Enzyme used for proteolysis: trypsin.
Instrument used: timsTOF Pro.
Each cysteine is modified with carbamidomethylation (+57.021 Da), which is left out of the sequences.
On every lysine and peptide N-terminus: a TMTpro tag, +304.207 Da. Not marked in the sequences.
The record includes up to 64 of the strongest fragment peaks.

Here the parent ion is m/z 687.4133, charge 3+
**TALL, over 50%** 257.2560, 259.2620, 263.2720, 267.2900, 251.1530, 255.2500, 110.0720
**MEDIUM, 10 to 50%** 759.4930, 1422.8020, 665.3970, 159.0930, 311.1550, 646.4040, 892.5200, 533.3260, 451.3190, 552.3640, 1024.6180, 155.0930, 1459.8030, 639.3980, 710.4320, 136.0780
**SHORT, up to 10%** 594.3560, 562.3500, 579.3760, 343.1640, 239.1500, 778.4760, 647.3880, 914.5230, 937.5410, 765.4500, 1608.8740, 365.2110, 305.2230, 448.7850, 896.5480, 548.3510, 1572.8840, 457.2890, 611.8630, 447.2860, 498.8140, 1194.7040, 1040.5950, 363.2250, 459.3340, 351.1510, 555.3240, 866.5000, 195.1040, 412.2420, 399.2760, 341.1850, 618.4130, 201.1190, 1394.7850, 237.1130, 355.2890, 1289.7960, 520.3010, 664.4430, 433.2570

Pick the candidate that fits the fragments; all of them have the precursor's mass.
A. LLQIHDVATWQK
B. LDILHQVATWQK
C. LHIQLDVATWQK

B, namely LDILHQVATWQK. b and y ions matched to peaks: 8 for A, 13 for B and 8 for C.

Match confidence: 99%
Fragment ions: 451.32 = y(1) | 579.38 = y(2) | 765.45 = y(3) | 866.50 = y(4) | 937.54 = y(5) | 533.33 = b(2) | 646.40 = b(3) | 759.49 = b(4) | 896.55 = b(5) | 448.79 = b(5)++ | 1024.62 = b(6) | 562.35 = b(7)++ | 1194.70 = b(8) | 618.41 = a(3) | 110.07 = H immonium | 159.09 = W immonium
Probable second peptide in the scan: AAFALGGLGSGFASTK (3+), giving 447.29 = b(2) | 552.36 = y(2) | 594.36 = b(3) | 639.40 = y(3) | 665.40 = b(4) | 710.43 = y(4) | 778.48 = b(5) | 892.52 = b(7) | 914.52 = y(6)